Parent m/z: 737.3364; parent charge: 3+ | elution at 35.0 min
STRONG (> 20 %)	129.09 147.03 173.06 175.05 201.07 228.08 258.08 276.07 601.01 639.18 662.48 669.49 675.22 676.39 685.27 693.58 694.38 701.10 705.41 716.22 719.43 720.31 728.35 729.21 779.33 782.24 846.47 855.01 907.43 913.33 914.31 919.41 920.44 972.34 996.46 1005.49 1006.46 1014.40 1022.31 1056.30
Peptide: VTD[Carbamidomethyl]EQQDSEVDKTTELC[Carbamidomethyl]R
Confidence: very low
Not ruled out: [Carbamidomethyl]-VTDEQQDSEVDKTTELC[Carbamidomethyl]R [very low]; VTDE[Carbamidomethyl]QQDSEVDKTTELC[Carbamidomethyl]R [very low]
The peaks do not settle the modification site.
Annotation (top candidate): y1 175.05; y6 779.33; y7 907.43; y8 1022.31; y11++ 669.49; y14++ 855.01; y15++ 919.41; y16++ 1005.49; y17++ 1056.30; b2 201.07; b12++ 716.22; a2 173.06

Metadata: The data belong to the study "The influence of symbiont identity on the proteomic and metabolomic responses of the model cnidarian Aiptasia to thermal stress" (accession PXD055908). Species: Exaiptasia diaphana. Recorded for this sample: material: host tissue fraction (symbionts removed). Digestion enzyme: trypsin. Which instrument and fragmentation? Orbitrap Fusion Lumos and HCD. Fragment tolerance: 0.5 m/z.